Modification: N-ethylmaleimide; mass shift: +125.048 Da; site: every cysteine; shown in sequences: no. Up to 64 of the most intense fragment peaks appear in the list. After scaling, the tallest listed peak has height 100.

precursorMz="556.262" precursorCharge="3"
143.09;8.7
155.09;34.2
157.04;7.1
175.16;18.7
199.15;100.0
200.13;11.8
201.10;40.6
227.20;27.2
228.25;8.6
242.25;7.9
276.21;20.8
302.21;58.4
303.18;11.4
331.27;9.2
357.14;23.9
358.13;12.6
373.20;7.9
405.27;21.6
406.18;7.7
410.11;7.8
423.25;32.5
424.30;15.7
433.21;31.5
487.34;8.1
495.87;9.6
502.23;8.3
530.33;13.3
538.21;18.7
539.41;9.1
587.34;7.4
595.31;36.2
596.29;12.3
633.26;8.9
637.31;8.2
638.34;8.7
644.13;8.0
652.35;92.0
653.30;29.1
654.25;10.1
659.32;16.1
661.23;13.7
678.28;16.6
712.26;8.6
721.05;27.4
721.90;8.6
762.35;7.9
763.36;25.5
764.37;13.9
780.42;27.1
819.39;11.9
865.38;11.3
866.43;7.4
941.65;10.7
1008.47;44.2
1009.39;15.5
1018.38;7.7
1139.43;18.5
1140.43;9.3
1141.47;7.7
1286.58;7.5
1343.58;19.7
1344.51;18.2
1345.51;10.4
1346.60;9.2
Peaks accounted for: a2 at 199.15, y6 at 652.35, y8 at 1008.47, y5 at 595.31, y3 at 423.25, y6 13C at 653.30, y12++ at 721.05, b2 at 227.20, y7 at 780.42, y7-NH3 at 763.36, y3-H2O at 405.27, y2 at 276.21, y11 at 1343.58, y4 at 538.21, y1 at 175.16, y9 at 1139.43, y11 13C at 1344.51, b6 at 659.32, y8 13C at 1009.39, y7-NH3 13C at 764.37, y5 13C at 596.29, y8-H2O++ at 495.87, y9 13C at 1140.43, y10++ at 644.13, y7-H2O at 762.35, y3-H2O 13C at 406.18, y10 at 1286.58, y1-H2O at 157.04
Best match: IIPGFMCQGGDFTR (very strong)
Theoretical neutral mass: 1665.7643 Da
Explained intensity: 58%

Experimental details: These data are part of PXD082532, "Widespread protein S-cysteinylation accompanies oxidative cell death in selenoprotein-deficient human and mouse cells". The study's record names Homo sapiens and Mus musculus. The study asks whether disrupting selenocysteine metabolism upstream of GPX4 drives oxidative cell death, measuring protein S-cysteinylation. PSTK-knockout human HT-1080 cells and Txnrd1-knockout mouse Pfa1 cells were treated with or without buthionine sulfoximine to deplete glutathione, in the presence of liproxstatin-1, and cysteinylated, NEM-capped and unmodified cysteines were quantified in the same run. Sample conditions: extract: in-gel tryptic digest. Digestion: trypsin. Tandem mass spectra were obtained on Orbitrap Fusion Lumos by means of HCD fragmentation. Fragment tolerance: 0.5 m/z.